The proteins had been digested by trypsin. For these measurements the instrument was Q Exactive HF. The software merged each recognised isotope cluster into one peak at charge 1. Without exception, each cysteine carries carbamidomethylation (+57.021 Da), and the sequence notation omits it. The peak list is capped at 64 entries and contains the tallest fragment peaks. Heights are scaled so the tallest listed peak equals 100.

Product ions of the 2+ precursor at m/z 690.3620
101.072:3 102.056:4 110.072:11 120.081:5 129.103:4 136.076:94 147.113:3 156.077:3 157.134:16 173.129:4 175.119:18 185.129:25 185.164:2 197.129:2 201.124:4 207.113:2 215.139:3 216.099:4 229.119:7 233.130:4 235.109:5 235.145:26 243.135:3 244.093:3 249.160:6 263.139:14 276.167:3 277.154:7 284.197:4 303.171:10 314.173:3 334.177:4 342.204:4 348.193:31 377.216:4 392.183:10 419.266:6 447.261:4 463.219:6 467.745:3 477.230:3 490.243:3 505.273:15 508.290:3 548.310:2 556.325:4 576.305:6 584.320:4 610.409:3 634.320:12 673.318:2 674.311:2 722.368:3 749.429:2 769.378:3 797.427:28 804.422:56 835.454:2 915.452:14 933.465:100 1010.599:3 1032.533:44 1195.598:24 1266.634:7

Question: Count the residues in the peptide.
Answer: Peptide length = 12 residues.

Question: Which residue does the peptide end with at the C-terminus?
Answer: That is arginine (R).

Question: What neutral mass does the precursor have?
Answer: The m/z less the proton mass (1.00728), all multiplied by 2, is 1378.709 Da.

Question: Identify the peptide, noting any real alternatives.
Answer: LAYVEIGEQTTR - near certain, 99%

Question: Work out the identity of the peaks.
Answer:
- 933.465: y8
- 136.076: imm(Y)
- 804.422: y7
- 1032.533: y9
- 348.193: b3
- 235.145: internal YV-CO
- 185.129: b2
- 1195.598: y10
- 175.119: y1
- 157.134: a2
- 505.273: y4
- 263.139: internal YV
- 915.452: y8-H2O
- 634.320: y5
- 392.183: internal YVE
- 1266.634: y11
- 229.119: internal VE
- 419.266: a4
- 463.219: internal AYVE
- 576.305: b5
- 235.109: internal AY
- 377.216: y3
- 334.177: internal AYV
- 201.124: internal VE-CO
- 447.261: b4
- 342.204: internal VEI
- 102.056: imm(E)
- 215.139: internal EI-CO
- 276.167: y2
- 243.135: internal EI
- 101.072: imm(Q)
- 207.113: internal AY-CO
- 548.310: a5
- 674.311: y6-NH3

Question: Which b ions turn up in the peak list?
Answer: b2, b3, b4 and b5.

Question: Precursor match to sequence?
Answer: The deviation from the calculated m/z of 690.3619 is +0.1 ppm.

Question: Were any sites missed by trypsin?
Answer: None were missed.